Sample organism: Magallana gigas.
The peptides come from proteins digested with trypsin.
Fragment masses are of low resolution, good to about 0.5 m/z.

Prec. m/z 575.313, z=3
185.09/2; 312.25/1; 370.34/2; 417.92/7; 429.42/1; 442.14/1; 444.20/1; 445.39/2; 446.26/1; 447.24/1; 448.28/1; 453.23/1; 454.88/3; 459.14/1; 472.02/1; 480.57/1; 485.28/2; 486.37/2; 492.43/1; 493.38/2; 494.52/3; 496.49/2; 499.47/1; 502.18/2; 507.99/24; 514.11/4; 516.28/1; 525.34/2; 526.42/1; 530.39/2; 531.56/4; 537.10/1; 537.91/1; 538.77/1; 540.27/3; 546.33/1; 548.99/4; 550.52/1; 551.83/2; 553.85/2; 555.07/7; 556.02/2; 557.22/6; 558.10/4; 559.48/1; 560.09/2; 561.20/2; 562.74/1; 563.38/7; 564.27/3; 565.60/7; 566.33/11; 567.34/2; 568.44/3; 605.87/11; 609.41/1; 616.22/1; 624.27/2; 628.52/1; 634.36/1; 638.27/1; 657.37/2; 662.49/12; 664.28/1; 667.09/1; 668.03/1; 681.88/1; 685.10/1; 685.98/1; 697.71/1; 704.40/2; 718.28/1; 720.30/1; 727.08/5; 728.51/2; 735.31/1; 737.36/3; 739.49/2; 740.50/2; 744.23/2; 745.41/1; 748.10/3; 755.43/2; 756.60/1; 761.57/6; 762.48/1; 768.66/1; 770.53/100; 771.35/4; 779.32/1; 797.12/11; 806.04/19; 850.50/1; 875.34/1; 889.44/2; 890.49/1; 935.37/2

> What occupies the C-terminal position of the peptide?
Arginine (R)

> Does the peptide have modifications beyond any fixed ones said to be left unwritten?
No, there is none to report.

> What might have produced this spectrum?
IASELLQTETAYTKR (prob. 99%)

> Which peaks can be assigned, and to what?
mz,ion
770.53,y(13)²⁺
507.99,y(13)-H2O³⁺
806.04,y(14)²⁺
662.49,y(11)²⁺
605.87,y(10)²⁺
797.12,y(14)-H2O²⁺
727.08,y(12)²⁺
185.09,b(2)

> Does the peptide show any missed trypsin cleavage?
Uncut after K14; total 1.